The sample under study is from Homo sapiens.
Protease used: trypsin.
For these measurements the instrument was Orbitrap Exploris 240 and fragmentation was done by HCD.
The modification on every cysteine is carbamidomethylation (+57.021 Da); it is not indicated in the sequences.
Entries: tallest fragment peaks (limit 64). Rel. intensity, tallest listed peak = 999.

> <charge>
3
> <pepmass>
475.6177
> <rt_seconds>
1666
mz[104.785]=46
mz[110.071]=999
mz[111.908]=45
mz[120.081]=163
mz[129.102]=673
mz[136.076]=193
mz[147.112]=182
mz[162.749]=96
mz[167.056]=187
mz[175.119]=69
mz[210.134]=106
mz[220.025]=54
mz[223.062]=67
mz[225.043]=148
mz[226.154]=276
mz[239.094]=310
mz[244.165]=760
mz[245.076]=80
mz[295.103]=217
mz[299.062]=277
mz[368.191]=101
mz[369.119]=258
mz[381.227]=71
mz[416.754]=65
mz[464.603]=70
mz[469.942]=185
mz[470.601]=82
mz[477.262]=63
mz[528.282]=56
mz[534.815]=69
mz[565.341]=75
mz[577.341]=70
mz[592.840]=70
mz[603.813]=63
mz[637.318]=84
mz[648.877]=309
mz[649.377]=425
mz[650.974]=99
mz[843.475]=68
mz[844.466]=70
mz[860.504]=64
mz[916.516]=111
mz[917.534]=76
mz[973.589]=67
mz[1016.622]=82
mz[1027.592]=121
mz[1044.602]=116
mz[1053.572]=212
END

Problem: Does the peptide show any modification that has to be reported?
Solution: Modifications to report: none.

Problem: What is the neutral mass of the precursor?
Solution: 1423.831 Da, obtained as 3 × (m/z − 1.00728).

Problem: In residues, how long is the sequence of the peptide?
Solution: 12 residues.

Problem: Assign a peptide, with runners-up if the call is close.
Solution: KLDRLAYIAHPK, 0.99

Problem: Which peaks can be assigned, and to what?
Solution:
imm. H	110.071
y1-H2O	129.102
imm. Y	136.076
y1	147.112
y2-H2O	226.154
y2	244.165
y3	381.227
parent-NH3(3+)	469.942
y9(2+)	534.815
y5	565.341
y11(2+)	648.877
y11(2+) M+1	649.377
b7-NH3	843.475
b7	860.504
b8	973.589
a9	1016.622
b9-NH3	1027.592
b9	1044.602

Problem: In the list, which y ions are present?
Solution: y1, y2, y3, y5, y9 and y11.

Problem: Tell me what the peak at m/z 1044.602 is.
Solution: Ion b9 is the peak at m/z 1044.602: the first 9 residues (KLDRLAYIA), charge 1+.